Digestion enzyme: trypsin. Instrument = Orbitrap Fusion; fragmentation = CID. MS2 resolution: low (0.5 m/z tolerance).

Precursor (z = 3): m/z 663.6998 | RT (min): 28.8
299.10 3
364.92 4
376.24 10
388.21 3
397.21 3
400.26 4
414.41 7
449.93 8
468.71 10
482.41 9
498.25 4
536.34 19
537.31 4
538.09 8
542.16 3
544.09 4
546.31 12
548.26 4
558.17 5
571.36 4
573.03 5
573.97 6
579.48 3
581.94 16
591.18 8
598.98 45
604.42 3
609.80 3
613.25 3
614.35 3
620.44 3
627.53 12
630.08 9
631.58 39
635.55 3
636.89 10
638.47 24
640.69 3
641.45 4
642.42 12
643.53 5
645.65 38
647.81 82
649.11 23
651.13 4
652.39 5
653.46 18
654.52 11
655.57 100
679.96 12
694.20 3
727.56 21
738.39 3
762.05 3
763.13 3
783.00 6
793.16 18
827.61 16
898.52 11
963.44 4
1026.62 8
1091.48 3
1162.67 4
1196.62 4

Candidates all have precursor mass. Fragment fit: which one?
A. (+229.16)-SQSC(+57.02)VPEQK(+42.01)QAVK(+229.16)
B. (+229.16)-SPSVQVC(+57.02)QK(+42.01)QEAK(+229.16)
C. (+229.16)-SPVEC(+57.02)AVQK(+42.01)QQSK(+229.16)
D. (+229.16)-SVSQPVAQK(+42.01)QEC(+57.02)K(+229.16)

Option D, (+229.16)-SVSQPVAQK(+42.01)QEC(+57.02)K(+229.16). Matched b and y ions per candidate: 3 for A, 7 for B, 5 for C and 18 for D.

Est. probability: 0.99
Peak identities: 598.98 [b9++], 631.58 [y8++], 727.56 [b11++], 536.34 [y2], 581.94 [y7++], 827.61 [b6], 679.96 [y9++], 546.31 [y6++], 898.52 [b7], 376.24 [y1], 482.41 [y5++], 449.93 [b7++], 1026.62 [b8], 414.41 [b6++], 963.44 [y5], 1196.62 [b9], 537.31 [y2 iso1], 1162.67 [y7], 614.35 [b4-NH3], 1091.48 [y6]